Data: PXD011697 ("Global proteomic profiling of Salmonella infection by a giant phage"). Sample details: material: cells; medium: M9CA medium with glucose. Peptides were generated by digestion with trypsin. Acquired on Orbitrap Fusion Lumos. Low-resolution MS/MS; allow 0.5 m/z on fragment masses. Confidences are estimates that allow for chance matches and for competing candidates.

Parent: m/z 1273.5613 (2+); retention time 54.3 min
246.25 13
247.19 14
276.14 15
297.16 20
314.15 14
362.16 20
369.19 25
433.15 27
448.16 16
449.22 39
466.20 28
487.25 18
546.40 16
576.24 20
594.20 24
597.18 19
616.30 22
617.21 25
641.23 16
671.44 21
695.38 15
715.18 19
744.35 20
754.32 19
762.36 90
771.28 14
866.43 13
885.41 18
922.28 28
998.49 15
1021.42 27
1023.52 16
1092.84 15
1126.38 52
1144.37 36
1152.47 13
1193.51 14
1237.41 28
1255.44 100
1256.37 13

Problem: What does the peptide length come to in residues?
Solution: The peptide has 21 residues.

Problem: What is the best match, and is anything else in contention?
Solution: M(+15.99)VDALQFHEEHGDVC(+57.02)PAQW(+3.99)EK (prob. 90%)

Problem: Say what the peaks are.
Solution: 247.19: b2; 276.14: y2; 362.16: b3; 433.15: b4; 448.16: y3-H2O; 449.22: y3-NH3; 466.20: y3; 576.24: y4-H2O; 594.20: y4; 597.18: y10²⁺; 744.35: y6-H2O; 762.36: y6; 922.28: y7; 1021.42: y8; 1193.51: y10